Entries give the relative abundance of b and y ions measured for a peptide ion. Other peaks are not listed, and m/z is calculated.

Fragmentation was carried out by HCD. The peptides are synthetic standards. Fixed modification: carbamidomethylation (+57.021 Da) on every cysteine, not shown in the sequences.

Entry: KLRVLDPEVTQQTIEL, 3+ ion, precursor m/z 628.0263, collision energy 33
    132.102|83 y1
    242.186|2 b2
    261.145|29 y2
    363.237|26 b6++
    374.229|5 y3
    411.763|5 b7++
    476.285|31 b8++
    525.819|62 b9++
    576.343|38 b10++
    610.440|10 b5
    640.372|48 b11++
    704.401|40 b12++
    725.467|100 b6
    754.925|36 b13++
    811.467|10 b14++
    875.989|7 b15++
    951.562|21 b8
    1050.631|24 b9
    1151.678|10 b10
    1279.737|7 b11

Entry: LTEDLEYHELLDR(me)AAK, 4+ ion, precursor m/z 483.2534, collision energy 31
    147.113|7 y1
    215.139|21 b2
    218.150|1 y2
    230.156|2 y4++
    289.187|1 y3
    344.211|3 y6++
    356.205|3 y9+++
    400.753|1 y7++
    410.559|7 y10+++
    459.209|1 b4
    459.304|10 y4
    465.274|8 y8++
    491.268|11 y12+++
    529.611|8 y13+++
    533.804|40 y9++
    574.331|11 y5
    606.307|8 y15+++
    615.336|50 y10++
    679.857|45 y11++
    687.415|16 y6
    736.399|40 y12++
    793.912|100 y13++
    800.499|20 y7
    858.434|20 y14++
    929.541|25 y8
    1066.600|9 y9
    1229.664|3 y10

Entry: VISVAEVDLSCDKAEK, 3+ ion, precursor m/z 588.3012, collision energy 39
    147.113|73 y1
    213.160|100 b2
    276.155|12 y2
    300.192|20 b3
    347.193|39 y3
    419.192|7 y7++
    475.287|60 y4
    475.734|10 y8++
    533.248|15 y9++
    582.782|16 y10++
    590.314|28 y5
    682.822|10 y12++
    732.356|10 y13++
    750.345|46 y6
    837.377|90 y7
    950.461|54 y8
    1065.488|88 y9
    1164.557|39 y10
    1293.599|17 y11
    1364.636|22 y12

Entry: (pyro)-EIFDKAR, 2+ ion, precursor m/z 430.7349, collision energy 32
    175.119|26 y1
    225.123|6 b2
    245.143|13 y4++
    246.156|43 y2
    318.677|95 y5++
    372.192|4 b3
    374.251|81 y3
    375.219|3 y6++
    487.219|1 b4
    489.278|100 y4
    636.346|61 y5
    686.351|3 b6

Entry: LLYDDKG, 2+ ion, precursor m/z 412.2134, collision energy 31
    204.134|61 y2
    227.175|28 b2
    319.161|82 y3
    434.188|57 y4
    597.251|100 y5
    710.336|31 y6